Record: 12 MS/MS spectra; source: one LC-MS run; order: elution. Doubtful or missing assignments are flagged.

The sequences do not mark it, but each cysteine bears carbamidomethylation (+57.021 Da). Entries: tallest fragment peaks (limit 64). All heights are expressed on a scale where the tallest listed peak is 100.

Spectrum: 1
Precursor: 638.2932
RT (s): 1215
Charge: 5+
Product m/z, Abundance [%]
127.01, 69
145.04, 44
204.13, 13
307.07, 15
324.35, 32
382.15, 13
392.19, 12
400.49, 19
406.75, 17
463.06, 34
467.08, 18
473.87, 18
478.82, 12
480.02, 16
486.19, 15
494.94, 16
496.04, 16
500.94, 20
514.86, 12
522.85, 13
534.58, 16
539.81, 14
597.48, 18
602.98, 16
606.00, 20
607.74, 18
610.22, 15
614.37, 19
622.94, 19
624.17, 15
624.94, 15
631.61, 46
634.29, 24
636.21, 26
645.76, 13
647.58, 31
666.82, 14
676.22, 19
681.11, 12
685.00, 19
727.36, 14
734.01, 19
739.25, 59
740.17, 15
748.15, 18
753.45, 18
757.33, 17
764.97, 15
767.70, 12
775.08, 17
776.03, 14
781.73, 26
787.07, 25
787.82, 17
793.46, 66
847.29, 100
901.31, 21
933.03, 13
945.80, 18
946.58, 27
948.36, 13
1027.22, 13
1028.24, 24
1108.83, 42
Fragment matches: no assignments
Candidate: no reliable match
Precursor neutral mass: 3186.430 Da

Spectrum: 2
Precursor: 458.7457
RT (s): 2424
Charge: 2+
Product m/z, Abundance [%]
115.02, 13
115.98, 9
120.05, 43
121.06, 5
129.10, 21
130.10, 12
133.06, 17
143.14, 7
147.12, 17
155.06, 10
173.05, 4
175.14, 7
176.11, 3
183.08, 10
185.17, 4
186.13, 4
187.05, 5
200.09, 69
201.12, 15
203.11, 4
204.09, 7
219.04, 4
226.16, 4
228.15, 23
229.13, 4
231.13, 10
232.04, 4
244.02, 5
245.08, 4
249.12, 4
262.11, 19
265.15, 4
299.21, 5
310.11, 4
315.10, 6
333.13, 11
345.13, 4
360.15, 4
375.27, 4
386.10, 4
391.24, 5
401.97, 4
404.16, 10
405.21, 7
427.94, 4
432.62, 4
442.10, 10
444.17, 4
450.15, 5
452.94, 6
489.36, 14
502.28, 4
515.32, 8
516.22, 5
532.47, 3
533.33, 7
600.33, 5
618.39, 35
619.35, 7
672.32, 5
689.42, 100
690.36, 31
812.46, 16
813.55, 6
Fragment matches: 175.14: y1, 200.09: a2, 228.15: b2, 262.11: y2, 299.21: b3, 375.27: y3, 489.36: y4, 600.33: y5-H2O, 618.39: y5, 619.35: y5 M+1, 689.42: y6, 690.36: y6 M+1
Candidate: NLAENISR
How sure: very high, 98%
Molecular formula: C37H65N13O14 | Calculated monoisotopic mass: 915.4774 Da | Precursor error: -0.6 ppm | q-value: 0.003 | Precursor neutral mass: 915.477 Da

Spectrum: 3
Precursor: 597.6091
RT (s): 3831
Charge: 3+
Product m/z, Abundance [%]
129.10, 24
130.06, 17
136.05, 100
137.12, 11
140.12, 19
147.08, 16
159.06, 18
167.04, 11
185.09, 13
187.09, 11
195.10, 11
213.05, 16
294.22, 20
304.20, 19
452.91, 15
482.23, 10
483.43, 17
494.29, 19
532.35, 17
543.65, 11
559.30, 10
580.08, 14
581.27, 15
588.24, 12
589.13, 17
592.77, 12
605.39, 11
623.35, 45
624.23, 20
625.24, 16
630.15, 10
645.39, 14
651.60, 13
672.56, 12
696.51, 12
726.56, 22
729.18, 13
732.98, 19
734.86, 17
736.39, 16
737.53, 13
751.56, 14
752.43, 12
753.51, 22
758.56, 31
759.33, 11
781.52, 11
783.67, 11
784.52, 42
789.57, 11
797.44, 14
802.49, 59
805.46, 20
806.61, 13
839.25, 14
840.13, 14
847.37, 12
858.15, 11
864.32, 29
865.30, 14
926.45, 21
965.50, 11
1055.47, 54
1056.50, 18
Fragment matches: 129.10: y1-H2O, 147.08: y1, 159.06: b2, 294.22: y2, 482.23: b5, 494.29: y4, 581.27: b6, 623.35: y5, 624.23: y5 M+1, 736.39: y6, 797.44: b8, 926.45: b9, 1055.47: b10, 1056.50: b10 M+1
Candidate: ASGEHVTDEEIESLM(ox)K
How sure: very high, 99%
Molecular formula: C73H119N19O31S | Calculated monoisotopic mass: 1789.8040 Da | Precursor error: +0.8 ppm | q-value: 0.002 | Species: Homo sapiens | Precursor neutral mass: 1789.805 Da

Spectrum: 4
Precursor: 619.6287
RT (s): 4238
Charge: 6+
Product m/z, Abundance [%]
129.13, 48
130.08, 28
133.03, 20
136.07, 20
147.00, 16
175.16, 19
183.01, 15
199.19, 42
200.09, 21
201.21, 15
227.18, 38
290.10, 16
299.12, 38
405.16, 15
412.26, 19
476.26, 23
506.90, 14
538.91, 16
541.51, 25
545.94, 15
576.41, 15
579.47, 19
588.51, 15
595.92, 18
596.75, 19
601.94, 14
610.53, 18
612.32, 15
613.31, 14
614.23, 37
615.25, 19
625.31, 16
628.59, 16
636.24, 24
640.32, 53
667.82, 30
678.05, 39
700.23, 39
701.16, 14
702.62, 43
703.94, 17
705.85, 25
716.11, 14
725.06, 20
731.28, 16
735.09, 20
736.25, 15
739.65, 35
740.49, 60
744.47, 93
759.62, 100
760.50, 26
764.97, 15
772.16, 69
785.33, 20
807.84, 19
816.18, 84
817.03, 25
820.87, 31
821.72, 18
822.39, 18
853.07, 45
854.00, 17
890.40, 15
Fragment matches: 129.13: y1-H2O, 147.00: y1, 299.12: b3, 412.26: b4, 541.51: b5, 612.32: b6, 739.65: y13²⁺, 740.49: b7, 772.16: b13²⁺, 853.07: y22³⁺
Candidate: VAQLEAQCQEPCKDTVQIHDITGKDCQDIANK
How sure: high, 90%
Molecular formula: C152H250N46O56S3 | Calculated monoisotopic mass: 3711.7291 Da | Precursor error: -0.1 ppm | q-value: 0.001 | Species: Homo sapiens | Precursor neutral mass: 3711.729 Da

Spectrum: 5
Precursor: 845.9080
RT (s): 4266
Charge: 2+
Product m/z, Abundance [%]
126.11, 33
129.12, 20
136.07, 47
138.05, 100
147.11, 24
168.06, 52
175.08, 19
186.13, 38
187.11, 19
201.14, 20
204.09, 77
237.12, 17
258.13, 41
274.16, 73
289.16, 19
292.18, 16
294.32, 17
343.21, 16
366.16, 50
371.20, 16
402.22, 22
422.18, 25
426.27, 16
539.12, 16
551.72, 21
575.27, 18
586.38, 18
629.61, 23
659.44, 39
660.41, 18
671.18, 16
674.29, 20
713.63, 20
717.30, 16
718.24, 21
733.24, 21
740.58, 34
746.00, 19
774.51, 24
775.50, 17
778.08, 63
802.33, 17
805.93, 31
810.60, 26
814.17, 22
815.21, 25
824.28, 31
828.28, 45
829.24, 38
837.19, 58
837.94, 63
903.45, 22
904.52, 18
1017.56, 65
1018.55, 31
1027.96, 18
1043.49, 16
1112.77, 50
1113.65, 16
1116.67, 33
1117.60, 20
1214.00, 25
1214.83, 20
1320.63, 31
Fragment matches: 175.08: y1, 201.14: b2, 258.13: b3, 289.16: y2, 343.21: a4, 371.20: b4, 402.22: y3, 575.27: b6, 659.44: y6, 660.41: y6 M+1, 674.29: b7, 746.00: y14²⁺, 774.51: y7, 810.60: y15²⁺, 837.19: precursor-H2O²⁺, 903.45: y8, 1017.56: y9, 1018.55: y9 M+1, 1116.67: y10, 1117.60: y10 M+1, 1320.63: y12
Candidate: AEGLGM(ox)VNEDGTVINR
How sure: very high, 99%
Molecular formula: C68H115N21O27S | Calculated monoisotopic mass: 1689.7992 Da | Precursor error: +1.3 ppm | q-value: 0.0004 | Species: Homo sapiens | Precursor neutral mass: 1689.801 Da

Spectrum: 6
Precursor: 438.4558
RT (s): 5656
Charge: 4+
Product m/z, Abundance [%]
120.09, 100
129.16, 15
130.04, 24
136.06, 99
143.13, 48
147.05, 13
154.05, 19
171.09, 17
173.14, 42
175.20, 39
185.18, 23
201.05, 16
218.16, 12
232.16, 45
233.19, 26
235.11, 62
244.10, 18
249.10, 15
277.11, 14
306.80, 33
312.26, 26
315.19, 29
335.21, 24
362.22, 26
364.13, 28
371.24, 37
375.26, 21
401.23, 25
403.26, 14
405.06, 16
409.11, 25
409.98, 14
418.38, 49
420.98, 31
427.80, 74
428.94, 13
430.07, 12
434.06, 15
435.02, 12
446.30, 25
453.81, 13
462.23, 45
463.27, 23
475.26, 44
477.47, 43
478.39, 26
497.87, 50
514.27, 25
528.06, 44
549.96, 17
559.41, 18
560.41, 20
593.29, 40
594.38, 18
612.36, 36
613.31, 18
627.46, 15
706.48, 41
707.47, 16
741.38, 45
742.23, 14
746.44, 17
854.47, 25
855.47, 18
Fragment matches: 120.09: Imm-F, 136.06: Imm-Y, 175.20: y1, 235.11: b2, 306.80: y4²⁺, 312.26: y2, 364.13: b3, 371.24: y5²⁺, 427.80: y6²⁺, 434.06: precursor-H2O⁴⁺, 475.26: y3, 477.47: y7²⁺, 528.06: y8²⁺, 612.36: y4, 613.31: y4 M+1, 741.38: y5, 742.23: y5 M+1, 854.47: y6
Candidate: SM(ox)EWFTVIEHYHR
How sure: very high, 99%
Molecular formula: C80H111N21O22S | Calculated monoisotopic mass: 1749.7933 Da | Precursor error: +0.4 ppm | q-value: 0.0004 | Species: Homo sapiens | Precursor neutral mass: 1749.794 Da

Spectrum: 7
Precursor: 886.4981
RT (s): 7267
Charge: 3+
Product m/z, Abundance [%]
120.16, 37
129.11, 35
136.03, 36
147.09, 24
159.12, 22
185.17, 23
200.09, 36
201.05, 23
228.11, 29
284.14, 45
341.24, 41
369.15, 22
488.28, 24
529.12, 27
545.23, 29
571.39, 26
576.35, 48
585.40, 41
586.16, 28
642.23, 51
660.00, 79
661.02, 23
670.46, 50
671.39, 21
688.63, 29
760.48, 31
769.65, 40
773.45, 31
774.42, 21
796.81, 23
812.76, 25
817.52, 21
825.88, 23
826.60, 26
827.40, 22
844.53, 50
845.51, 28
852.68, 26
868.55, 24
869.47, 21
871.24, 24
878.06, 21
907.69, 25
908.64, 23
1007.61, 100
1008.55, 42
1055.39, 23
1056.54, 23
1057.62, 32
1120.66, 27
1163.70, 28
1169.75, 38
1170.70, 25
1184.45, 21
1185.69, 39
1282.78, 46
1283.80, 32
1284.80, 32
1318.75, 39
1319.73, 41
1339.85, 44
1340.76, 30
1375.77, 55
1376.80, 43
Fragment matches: 129.11: y1-H2O, 136.03: Imm-Y, 147.09: y1, 488.28: y4, 529.12: b10²⁺, 585.40: b11²⁺, 642.23: b12²⁺, 660.00: y12²⁺, 670.46: b13²⁺, 688.63: y13²⁺, 760.48: b15-H2O²⁺, 769.65: b15²⁺, 773.45: y7, 825.88: b16²⁺, 844.53: y8, 845.51: y8 M+1, 907.69: b17²⁺, 1007.61: y9, 1008.55: y9 M+1, 1056.54: b10, 1120.66: y10, 1169.75: b11, 1170.70: b11 M+1, 1282.78: b12, 1283.80: b12 M+1, 1318.75: y12, 1339.85: b13, 1340.76: b13 M+1, 1375.77: y13, 1376.80: y13 M+1
Candidate: KEKPQSTISGLLGPTLYAEVGDIIK
How sure: very high, 99%
Molecular formula: C120H201N29O38 | Calculated monoisotopic mass: 2656.4687 Da | Precursor error: +1.4 ppm | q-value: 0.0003 | Species: Homo sapiens | Precursor neutral mass: 2656.472 Da

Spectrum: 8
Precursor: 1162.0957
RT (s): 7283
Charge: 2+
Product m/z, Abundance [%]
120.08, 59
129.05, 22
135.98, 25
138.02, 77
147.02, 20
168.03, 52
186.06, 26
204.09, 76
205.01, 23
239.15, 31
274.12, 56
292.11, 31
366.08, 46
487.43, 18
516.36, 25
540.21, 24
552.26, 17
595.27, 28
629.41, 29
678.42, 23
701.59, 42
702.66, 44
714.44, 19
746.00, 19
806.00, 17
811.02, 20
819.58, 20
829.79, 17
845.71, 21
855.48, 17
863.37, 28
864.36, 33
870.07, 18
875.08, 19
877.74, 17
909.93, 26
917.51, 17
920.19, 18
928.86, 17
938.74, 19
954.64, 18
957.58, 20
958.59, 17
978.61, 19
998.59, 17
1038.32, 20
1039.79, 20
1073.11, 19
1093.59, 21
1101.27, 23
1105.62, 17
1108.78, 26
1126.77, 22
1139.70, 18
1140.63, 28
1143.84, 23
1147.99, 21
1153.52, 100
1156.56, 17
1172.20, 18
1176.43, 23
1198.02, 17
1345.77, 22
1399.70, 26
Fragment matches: 120.08: Imm-F, 129.05: y1-H2O, 147.02: y1, 186.06: y2-H2O, 204.09: y2, 701.59: y7, 845.71: y16²⁺, 909.93: y17²⁺ or b16²⁺, 957.58: y10, 978.61: b8, 1153.52: precursor-H2O²⁺, 1345.77: y13
Candidate: EDFLEQSEQLFGAKPVSLTGK
How sure: high, 90%
Molecular formula: C104H163N25O35 | Calculated monoisotopic mass: 2322.1743 Da | Precursor error: +1.1 ppm | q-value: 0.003 | Species: Homo sapiens | Precursor neutral mass: 2322.177 Da

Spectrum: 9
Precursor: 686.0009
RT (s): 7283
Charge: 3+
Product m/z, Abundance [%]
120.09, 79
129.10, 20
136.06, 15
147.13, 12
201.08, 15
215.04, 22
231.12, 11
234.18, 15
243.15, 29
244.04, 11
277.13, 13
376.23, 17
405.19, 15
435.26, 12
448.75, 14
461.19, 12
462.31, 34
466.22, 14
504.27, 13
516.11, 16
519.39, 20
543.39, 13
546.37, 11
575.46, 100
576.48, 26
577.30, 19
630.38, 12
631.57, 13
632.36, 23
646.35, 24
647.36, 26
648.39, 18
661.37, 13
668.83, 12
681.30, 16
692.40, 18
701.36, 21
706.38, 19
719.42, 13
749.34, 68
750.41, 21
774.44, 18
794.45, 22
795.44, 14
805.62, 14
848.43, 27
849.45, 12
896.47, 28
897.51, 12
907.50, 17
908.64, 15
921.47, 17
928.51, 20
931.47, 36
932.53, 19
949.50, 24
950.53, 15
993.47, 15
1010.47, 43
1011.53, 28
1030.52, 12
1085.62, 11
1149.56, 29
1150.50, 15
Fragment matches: 120.09: Imm-F, 147.13: y1, 243.15: b2, 462.31: y4, 519.39: b4, 575.46: y5 or y10²⁺, 630.38: b5-NH3, 646.35: y6, 647.36: b5, 774.44: y7, 794.45: b6, 795.44: b6 M+1, 907.50: b7 or y15²⁺, 921.47: y8, 1149.56: y10, 1150.50: y10 M+1
Candidate: IEFEQFLPMM(ox)QAISNNK
How sure: very high, 98%
Molecular formula: C91H142N22O28S2 | Calculated monoisotopic mass: 2054.9805 Da | Precursor error: +0.2 ppm | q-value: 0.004 | Species: Homo sapiens | Precursor neutral mass: 2054.981 Da

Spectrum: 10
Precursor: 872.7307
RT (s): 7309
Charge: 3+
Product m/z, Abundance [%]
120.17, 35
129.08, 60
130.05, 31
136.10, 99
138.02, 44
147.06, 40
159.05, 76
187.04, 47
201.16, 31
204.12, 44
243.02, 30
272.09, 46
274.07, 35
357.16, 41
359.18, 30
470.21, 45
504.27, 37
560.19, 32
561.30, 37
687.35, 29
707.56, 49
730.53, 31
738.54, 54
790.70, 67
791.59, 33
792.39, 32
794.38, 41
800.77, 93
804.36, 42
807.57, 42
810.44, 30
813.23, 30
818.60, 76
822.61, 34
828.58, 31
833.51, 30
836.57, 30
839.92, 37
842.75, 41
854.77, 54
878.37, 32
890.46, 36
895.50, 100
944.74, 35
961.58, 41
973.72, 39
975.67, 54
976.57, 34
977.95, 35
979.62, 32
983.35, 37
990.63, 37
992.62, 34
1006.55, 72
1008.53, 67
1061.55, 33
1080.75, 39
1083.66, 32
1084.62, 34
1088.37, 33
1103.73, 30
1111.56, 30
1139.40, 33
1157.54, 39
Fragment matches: 159.05: Imm-W, 187.04: b2, 272.09: y2, 274.07: b3, 359.18: y3, 560.19: y5, 707.56: y6, 794.38: y7, 895.50: y8, 1008.53: y9, 1139.40: y10
Candidate: GESVTVTMDNVGTWMLTSM(ox)NSSPR
How sure: high, 90%
Molecular formula: C107H174N30O40S3 | Calculated monoisotopic mass: 2615.1666 Da | Precursor error: +1.4 ppm | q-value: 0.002 | Species: Homo sapiens | Precursor neutral mass: 2615.170 Da

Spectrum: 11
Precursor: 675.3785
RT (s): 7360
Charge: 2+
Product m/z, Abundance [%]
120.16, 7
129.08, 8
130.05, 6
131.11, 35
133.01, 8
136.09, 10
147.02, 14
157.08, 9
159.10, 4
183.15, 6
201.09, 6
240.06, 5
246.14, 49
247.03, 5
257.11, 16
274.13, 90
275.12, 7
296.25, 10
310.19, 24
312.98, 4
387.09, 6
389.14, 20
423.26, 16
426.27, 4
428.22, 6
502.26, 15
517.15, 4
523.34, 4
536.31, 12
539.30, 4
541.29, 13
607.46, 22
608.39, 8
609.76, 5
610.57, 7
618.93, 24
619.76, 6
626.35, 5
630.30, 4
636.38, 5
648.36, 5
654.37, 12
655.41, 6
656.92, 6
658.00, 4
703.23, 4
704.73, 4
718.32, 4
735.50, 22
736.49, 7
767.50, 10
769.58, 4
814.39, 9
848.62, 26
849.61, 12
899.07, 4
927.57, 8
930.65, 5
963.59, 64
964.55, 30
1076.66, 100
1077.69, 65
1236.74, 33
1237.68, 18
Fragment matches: 129.08: y1-H2O, 136.09: Imm-Y, 147.02: y1, 246.14: a2, 257.11: b2-NH3, 274.13: b2, 310.19: y2, 387.09: b3, 423.26: y3, 502.26: b4, 536.31: y4, 607.46: y5, 608.39: y5 M+1, 618.93: y10²⁺, 735.50: y6, 736.49: y6 M+1, 814.39: b7, 848.62: y7, 849.61: y7 M+1, 927.57: b8, 963.59: y8, 964.55: y8 M+1, 1076.66: y9, 1077.69: y9 M+1, 1236.74: y10, 1237.68: y10 M+1
Candidate: ICLDLQALLYK
How sure: very high, 99%
Molecular formula: C62H104N14O17S | Calculated monoisotopic mass: 1348.7425 Da | Precursor error: -0.0 ppm | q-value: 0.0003 | Species: Homo sapiens | Precursor neutral mass: 1348.742 Da

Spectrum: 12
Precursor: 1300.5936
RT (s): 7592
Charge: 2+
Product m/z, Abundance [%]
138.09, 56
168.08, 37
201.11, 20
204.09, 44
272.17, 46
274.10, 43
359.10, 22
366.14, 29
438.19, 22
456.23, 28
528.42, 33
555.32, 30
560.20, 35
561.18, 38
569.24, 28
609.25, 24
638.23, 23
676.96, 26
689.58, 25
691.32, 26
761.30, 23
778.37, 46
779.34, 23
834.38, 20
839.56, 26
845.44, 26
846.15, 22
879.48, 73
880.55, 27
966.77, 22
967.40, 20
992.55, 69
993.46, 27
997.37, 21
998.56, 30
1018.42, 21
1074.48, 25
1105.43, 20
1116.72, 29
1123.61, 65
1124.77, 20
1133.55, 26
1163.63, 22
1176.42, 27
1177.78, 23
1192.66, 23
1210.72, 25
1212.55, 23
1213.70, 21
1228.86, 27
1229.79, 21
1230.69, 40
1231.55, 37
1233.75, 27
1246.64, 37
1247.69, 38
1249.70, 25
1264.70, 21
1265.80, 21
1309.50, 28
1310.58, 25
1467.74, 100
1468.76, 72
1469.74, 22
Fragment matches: 272.17: y2, 274.10: b3, 359.10: y3, 456.23: b5-H2O, 555.32: b6-H2O, 560.20: y5, 691.32: y6, 761.30: y7-NH3, 778.37: y7, 779.34: y7 M+1, 879.48: y8, 880.55: y8 M+1, 992.55: y9, 993.46: y9 M+1, 1123.61: y10, 1124.77: y10 M+1, 1133.55: b11, 1309.50: y11, 1310.58: y11 M+1, 1467.74: y13, 1468.76: y13 M+1
Candidate: GESVTVTMDNVGTWMLTSMNSSPR
How sure: high, 90%
Molecular formula: C107H174N30O39S3 | Calculated monoisotopic mass: 2599.1717 Da | Precursor error: +0.4 ppm | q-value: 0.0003 | Species: Homo sapiens | Precursor neutral mass: 2599.173 Da

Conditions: The sample under study is from Homo sapiens. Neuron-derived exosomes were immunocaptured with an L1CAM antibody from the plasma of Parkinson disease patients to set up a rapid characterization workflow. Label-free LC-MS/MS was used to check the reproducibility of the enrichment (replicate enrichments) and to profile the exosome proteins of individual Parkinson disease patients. Sample details: material: neuron-derived exosomes from blood plasma; clinical group: Parkinson disease; extract: L1CAM immunocapture, S-trap tryptic digest. Cleaved with trypsin. Instrument used: Orbitrap Fusion. Fragmentation used: HCD. Fragment m/z values are accurate only to about 0.5.